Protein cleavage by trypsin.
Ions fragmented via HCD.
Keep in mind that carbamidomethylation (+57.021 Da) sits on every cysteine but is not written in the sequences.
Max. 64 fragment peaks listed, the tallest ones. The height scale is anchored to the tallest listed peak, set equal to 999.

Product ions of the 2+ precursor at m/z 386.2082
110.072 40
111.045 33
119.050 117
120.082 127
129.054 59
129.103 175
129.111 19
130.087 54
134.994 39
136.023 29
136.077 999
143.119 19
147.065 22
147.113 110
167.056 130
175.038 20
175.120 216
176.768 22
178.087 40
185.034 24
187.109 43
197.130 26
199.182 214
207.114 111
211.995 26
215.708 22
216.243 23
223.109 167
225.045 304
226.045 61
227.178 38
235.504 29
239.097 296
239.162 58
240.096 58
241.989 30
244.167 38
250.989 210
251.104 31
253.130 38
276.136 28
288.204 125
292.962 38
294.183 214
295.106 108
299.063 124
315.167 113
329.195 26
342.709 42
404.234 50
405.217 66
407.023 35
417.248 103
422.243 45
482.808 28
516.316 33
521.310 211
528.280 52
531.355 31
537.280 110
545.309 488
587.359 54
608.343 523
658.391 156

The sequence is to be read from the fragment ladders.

The precursor, m/z 386.2082 with charge state 2+, has neutral mass 770.402 Da.

Start at 19.018 (water plus a proton) and follow the y series from the C-terminus:
y1 147.113: +128.095 = K
y2 294.183: +147.070 = F
y3 422.243: +128.060 = Q
y4 521.310: +99.067 = V
y5 608.343: +87.033 = S
Subtracting the last y ion from MH+: 163.07 = Y

Matched to YSVQFK, 770.396 Da calc.

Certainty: confident, 98%
Peak identities: 147.113 y1, 294.183 y2, 422.243 y3, 521.310 y4, 608.343 y5, 251.104 b2, 129.103 y1-18, 130.087 y1-17, 404.234 y3-18, 405.217 y3-17, 223.109 a2, 315.167 internal-SVQ, 120.082 imm(F), 136.077 imm(Y)